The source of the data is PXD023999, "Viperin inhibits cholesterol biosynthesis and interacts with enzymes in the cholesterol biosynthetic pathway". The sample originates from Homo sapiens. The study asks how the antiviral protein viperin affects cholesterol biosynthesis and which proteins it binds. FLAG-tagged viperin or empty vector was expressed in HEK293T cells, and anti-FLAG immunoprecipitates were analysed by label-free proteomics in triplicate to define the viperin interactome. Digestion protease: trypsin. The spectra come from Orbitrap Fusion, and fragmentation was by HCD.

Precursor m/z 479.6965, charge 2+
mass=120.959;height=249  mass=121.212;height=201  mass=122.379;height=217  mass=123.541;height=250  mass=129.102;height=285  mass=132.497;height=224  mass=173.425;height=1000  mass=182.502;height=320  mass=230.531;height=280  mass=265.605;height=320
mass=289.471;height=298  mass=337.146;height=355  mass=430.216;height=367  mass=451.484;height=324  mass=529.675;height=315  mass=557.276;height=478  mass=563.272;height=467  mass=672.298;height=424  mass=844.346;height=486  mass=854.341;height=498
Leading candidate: NGDDGTHDK
Posterior probability: 90%
Share of listed intensity explained: 23%; Protein match: Apoptotic chromatin condensation inducer in the nucleus (ACIN1, Q9UKV3); Location: 905-913; Observed mass: 957.378 Da
Peak assignments: y5+ at 557.276; y6+ at 672.298; y8+ at 844.346; y1-H2O+ at 129.102